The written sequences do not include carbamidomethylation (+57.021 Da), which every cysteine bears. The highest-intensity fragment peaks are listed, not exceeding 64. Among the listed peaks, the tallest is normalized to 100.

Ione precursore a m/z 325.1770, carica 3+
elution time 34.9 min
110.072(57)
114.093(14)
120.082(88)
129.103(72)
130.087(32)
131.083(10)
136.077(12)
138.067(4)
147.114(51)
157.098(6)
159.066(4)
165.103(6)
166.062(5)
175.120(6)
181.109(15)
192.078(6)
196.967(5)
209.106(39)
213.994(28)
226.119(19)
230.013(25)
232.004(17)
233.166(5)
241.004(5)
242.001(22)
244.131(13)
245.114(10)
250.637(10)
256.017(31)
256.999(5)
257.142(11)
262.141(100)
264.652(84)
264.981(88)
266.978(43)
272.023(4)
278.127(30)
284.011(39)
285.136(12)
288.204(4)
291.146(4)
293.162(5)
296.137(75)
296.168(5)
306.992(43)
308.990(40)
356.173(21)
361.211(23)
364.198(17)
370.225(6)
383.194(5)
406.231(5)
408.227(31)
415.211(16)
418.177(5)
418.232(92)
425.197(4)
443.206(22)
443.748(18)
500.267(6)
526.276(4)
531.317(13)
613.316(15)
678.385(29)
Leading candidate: SAHFLGVDK - 99%
Elemental formula: C44H68N12O13
Calculated mass: 972.5029 Da
Matched intensity: 59%
Bonds covered: 8 of 8
Measured neutral mass: 972.509 Da
Order taken from the database: none
Ions assigned: 110.072: imm H | 120.082: imm F | 129.103: y1-H2O | 130.087: y1-NH3 | 131.083: a2 | 147.114: y1 | 157.098: int GV | 181.109: y3^2 | 209.106: int AH | 244.131: y2-H2O | 245.114: y2-NH3 | 257.142: int HF-CO | 262.141: y2 | 278.127: b3-H2O | 285.136: int HF | 296.137: b3 | 296.168: y8^3 | 356.173: int AHF | 361.211: y3 | 408.227: y7^2 | 415.211: a4 | 418.232: y4 | 425.197: b4-H2O | 443.206: b4 | 443.748: y8^2 | 531.317: y5 | 613.316: b6 | 678.385: y6

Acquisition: Sample origin: Homo sapiens. Cleavage enzyme: trypsin. Acquired with HCD fragmentation.